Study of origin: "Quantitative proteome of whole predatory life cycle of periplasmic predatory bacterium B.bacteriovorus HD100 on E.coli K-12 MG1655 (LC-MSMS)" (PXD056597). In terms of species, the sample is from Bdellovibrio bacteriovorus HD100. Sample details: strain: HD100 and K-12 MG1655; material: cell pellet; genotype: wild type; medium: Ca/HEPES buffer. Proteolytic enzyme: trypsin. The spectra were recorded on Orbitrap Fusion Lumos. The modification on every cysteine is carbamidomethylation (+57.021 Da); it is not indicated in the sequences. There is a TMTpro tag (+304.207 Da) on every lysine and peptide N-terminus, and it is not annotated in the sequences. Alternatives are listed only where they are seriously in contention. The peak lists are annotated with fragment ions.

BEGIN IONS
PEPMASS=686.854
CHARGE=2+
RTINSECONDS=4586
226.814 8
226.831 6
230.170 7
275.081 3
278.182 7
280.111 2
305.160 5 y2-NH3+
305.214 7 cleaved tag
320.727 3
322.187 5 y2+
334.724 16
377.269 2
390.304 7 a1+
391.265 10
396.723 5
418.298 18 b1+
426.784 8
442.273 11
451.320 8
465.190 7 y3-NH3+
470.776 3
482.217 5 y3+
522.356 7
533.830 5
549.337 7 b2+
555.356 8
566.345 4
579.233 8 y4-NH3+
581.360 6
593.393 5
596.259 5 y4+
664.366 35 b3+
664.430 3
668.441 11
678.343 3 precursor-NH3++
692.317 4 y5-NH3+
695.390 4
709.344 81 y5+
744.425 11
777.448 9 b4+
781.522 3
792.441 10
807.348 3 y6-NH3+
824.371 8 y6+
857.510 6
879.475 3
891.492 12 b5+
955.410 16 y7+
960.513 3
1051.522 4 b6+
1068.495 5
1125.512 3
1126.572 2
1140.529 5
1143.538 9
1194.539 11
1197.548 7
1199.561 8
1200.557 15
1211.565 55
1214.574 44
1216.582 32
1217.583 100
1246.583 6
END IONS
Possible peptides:
1. LMDLNCFR, probability 99%
Modified residues: only the fixed ones; Theoretical neutral mass: 1371.6964 Da; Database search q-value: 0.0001; Species: Bdellovibrio bacteriovorus